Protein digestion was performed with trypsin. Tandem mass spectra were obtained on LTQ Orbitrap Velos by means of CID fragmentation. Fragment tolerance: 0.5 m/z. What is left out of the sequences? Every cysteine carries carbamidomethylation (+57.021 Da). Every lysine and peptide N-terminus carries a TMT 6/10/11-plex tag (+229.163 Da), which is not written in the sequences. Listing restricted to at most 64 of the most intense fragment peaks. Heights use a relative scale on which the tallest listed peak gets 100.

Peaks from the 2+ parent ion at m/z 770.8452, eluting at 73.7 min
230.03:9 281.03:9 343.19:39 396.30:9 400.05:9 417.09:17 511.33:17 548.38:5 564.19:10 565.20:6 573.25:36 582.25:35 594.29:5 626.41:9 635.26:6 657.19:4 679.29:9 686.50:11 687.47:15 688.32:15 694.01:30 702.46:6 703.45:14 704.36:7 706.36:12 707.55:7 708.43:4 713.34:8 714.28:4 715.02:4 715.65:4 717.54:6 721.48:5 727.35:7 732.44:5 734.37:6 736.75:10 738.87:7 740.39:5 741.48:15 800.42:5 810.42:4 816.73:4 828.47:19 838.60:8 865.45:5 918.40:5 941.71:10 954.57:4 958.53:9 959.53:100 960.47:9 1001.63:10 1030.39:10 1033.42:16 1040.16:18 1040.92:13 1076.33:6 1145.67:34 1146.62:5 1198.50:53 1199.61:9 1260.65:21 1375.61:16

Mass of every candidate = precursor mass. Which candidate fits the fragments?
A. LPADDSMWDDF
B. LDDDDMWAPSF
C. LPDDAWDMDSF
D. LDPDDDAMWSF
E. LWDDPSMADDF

Answer: A (LPADDSMWDDF). b and y ion matches: 16 for A, 5 for B, 5 for C, 3 for D and 7 for E.

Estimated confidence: very high
Peak labels: 959.53 is b7, 1198.50 is y10, 343.19 is b1, 582.25 is y4, 1145.67 is b8, 1260.65 is b9, 828.47 is b6, 511.33 is b3, 1375.61 is b10, 741.48 is b5, 1030.39 is y8, 564.19 is y4-H2O, 396.30 is y3, 281.03 is y2, 1199.61 is y10 isotope, 626.41 is b4, 960.47 is b7 isotope, 713.34 is y5, 1146.62 is b8 isotope, 714.28 is y5 isotope, 810.42 is b6-H2O